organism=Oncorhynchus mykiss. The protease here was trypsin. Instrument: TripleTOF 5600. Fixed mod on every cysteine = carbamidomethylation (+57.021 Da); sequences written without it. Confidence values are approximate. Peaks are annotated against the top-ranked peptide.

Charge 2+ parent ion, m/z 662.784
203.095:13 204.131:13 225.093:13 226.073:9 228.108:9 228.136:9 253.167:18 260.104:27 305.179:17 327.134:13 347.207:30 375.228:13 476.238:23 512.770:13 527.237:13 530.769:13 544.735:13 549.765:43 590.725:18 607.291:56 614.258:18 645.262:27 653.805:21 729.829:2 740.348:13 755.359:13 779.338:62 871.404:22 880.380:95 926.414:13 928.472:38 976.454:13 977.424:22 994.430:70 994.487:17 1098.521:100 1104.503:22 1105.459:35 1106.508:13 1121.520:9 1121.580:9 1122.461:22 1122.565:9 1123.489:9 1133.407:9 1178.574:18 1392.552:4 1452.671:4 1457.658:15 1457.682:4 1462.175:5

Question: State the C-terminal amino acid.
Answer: Residue: arginine (R).

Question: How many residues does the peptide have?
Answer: It contains 12 residues.

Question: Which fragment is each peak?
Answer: y3 +TAR = 347.207, y5 +ME = 607.291, y7 +GD = 779.338, y8 +T = 880.380, y9 +N = 994.430, y10-17 = 1105.459, b11-17 = 1133.407

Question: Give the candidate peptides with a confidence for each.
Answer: AMQNTGDMETAR
Reliability: 99%

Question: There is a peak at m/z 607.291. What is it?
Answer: The annotation at m/z 607.291 is y5, which stands for the last 5 residues (METAR), charge 1+.